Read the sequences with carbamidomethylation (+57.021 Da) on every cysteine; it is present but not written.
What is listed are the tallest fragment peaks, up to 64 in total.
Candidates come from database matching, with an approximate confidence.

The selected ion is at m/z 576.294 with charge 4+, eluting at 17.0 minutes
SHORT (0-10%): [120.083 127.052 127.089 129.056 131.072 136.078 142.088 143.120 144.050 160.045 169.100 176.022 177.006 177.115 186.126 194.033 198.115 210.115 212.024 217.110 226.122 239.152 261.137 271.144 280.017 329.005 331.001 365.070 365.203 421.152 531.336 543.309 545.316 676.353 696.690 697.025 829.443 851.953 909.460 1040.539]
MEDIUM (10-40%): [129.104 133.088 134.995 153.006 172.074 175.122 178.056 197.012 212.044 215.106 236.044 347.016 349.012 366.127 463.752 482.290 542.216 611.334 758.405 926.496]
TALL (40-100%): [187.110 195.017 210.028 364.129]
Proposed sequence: DVGNVDSDKFGKNPAFEGLHR (90%)
PTMs: none
Calculated mass: 2301.1138 Da
Intensity explained: 31%
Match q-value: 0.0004
Source protein: Rho GTPase-activating protein 29 (Arhgap29, Q8CGF1)
Measured neutral mass: 2301.147 Da
Fragment ions: 120.083 F immonium, 175.122 y1, 187.110 a2, 215.106 b2, 271.144 internal-VGN, 463.752 y8^2, 482.290 y4, 611.334 y5, 696.690 y19^3, 697.025 y19^3 iso1, 758.405 y6, 829.443 y7, 851.953 y15^2, 909.460 y16^2, 926.496 y8, 1040.539 y9

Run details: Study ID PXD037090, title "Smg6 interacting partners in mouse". Species of origin: Mus musculus. The sample: material: testis lysate; treatment: immunoprecipitation with anti-SMG7. Proteins were cut into peptides with trypsin. Fragmentation: HCD; instrument: LTQ Orbitrap Elite.